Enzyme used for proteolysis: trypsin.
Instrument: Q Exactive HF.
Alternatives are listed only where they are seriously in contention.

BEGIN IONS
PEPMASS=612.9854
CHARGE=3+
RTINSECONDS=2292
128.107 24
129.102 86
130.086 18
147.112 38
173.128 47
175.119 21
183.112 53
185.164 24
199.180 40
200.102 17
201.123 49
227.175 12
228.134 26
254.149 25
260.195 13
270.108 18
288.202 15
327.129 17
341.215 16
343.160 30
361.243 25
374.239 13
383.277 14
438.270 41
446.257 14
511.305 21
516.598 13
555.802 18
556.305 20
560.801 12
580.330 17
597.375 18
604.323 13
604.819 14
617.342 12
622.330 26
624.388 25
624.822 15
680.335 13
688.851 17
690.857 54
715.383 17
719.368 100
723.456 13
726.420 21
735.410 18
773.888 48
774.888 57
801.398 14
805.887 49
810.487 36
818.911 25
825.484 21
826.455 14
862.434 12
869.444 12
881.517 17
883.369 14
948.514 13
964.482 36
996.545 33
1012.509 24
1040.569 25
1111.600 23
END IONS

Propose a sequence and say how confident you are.
1. VTAQGPGDASQVEHVTLK (99%)

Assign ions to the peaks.
y14++ = 719.368, y1-H2O = 129.102, y15-NH3++ = 774.888, y13++ = 690.857, b2-H2O = 183.112, b2 = 201.123, a2 = 173.128, y1 = 147.112, b3-H2O = 254.149, y3 = 361.243, y16++ = 818.911, y9 = 1040.569, y10 = 1111.600, y7 = 825.484, y6 = 726.420, y10++ = 556.305, internal-PGD = 270.108, y1-NH3 = 130.086, y5 = 597.375, internal-GPGD = 327.129, y11-H2O++ = 604.819, y2 = 260.195, y17++ = 869.444

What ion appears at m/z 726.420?
The identity of the m/z 726.420 peak is y6: the last 6 residues (EHVTLK), charge 1+.